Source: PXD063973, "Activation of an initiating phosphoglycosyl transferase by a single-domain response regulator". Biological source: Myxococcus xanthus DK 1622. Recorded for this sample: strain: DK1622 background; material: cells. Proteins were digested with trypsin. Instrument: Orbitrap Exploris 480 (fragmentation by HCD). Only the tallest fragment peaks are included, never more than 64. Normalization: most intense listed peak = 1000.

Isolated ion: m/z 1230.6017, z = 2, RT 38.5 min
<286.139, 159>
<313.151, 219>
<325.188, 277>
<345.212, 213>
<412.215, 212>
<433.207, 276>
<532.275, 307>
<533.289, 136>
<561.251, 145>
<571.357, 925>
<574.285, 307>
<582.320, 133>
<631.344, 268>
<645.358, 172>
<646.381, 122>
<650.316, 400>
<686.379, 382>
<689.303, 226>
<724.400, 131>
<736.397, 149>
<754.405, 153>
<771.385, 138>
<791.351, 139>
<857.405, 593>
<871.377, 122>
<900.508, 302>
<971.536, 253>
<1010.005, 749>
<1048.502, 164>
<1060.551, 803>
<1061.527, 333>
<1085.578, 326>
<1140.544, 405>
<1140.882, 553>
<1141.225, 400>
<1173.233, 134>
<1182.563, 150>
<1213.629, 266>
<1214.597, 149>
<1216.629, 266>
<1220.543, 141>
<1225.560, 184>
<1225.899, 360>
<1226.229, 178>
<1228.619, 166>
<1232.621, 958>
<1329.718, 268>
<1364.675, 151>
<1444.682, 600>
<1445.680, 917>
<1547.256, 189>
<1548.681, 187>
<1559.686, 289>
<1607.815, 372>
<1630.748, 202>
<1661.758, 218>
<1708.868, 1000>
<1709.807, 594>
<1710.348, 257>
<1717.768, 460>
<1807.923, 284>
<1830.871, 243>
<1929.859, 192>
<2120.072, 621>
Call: VADFVVLSANPLDFDPAN(deam)GGDPTK, probability 90%
Modifications: deamidation on N18 | Calculated mass: 2459.1856 Da | Precursor error: +1.3 ppm | Share of listed intensity explained: 11% | Backbone bonds with an ion: 8 of 23 | Species: Myxococcus xanthus | Measured neutral mass: 2459.189 Da | Order taken from the database: V1-D3, L7-D15, P16-A17, G19-D21, P22-K24
Explained peaks: 345.212 = y3 | 574.285 = y6 | 689.303 = y7 | 857.405 = y9 | 286.139 = b3 | 433.207 = b4 | 532.275 = b5 | 631.344 = b6